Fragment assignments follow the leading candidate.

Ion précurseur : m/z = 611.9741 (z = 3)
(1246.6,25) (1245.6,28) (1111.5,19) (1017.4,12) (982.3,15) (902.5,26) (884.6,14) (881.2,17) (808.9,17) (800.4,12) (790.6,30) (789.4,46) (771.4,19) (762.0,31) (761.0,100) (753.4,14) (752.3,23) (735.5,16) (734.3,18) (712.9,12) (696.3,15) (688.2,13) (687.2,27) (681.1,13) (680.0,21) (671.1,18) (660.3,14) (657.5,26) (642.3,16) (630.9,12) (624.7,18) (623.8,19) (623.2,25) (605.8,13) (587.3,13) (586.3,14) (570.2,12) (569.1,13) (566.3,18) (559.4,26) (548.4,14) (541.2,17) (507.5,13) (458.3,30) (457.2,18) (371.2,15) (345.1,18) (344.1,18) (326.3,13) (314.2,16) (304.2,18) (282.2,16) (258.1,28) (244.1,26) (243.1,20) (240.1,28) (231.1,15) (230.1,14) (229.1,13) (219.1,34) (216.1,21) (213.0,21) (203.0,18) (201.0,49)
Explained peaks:
* 219.1 = y2
* 216.1 = b2
* 345.1 = b3
* 458.3 = b4
* 559.4 = b5
* 660.3 = b6
* 789.4 = b7
* 902.5 = b8
* 566.3 = b10^2
* 1245.6 = b11
* 623.2 = b11^2
* 680.0 = b12^2
* 800.4 = y7-NH3
* 642.3 = b6-H2O
* 771.4 = b7-H2O
* 790.6 = b7 iso1
* 1246.6 = b11 iso1
What it could be: {"SKELTTEIDNNIEQIS": "almost certain"}
Theoretical neutral mass: 1832.9004 Da | Matched intensity: 31% | Bonds covered: 11 of 15 | Protein match: Keratin, type I cytoskeletal 10 (KRT10, P13645)

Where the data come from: The material is from Arabidopsis thaliana. The sample: genotype: DCS6 overexpression (YFP tag); treatment: immunoprecipitation bait DCS6 (YFP tag). Digestion: trypsin. Spectra from Orbitrap Fusion, fragmentation method HCD. Fragment m/z values are accurate only to about 0.5.